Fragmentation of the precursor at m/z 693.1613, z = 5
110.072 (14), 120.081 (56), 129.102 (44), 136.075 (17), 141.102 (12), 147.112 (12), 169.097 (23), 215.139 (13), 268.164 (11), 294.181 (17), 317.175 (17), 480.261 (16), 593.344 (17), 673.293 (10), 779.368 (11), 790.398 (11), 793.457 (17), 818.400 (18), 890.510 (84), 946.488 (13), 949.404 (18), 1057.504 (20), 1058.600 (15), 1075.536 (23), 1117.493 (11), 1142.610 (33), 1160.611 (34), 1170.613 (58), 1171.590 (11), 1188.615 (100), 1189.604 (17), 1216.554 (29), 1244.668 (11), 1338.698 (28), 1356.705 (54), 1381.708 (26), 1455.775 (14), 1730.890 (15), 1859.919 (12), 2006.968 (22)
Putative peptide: ELKPVHC(cam)GPGIPAVFEYSVHGEPAPTVLWFK
Conf.: 99%
Modified residues: carbamidomethylation on C7; Chemical formula: C164H241N39O42S; Theoretical neutral mass: 3460.7642 Da; Mass error: +1.7 ppm; Matched intensity: 73%; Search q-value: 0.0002; Source protein: Titin (Ttn, A2ASS6); Protein positions: 3630-3660; Taxon: Mus musculus; Observed mass: 3460.770 Da
Marked peaks: 147.112 (y1), 294.181 (y2), 480.261 (y3), 593.344 (y4), 793.457 (y6), 890.510 (y7), 1058.600 (y9), 1244.668 (y11), 1381.708 (y12), 1730.890 (y15), 1859.919 (y16), 1075.536 (b10), 1188.615 (b11), 1356.705 (b13), 1455.775 (b14), 129.102 (y1-H2O), 1170.613 (b11-H2O), 1171.590 (b11-NH3), 1338.698 (b13-H2O), 215.139 (a2), 141.102 (PA-CO internal), 169.097 (PA internal), 268.164 (PGI internal), 110.072 (H immonium), 120.081 (F immonium), 136.075 (Y immonium)

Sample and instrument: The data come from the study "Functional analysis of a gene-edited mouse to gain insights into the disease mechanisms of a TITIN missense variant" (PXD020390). Species of origin: Mus musculus. Heart proteins fractionated into myofilament and cytoplasmic fractions; digestion on S-Trap 96-well plates following the manufacturer's protocol; LC-MS/MS on a Q Exactive. Recorded for this sample: material: heart. The proteins were cleaved with trypsin. Mass spectrometer: Q Exactive.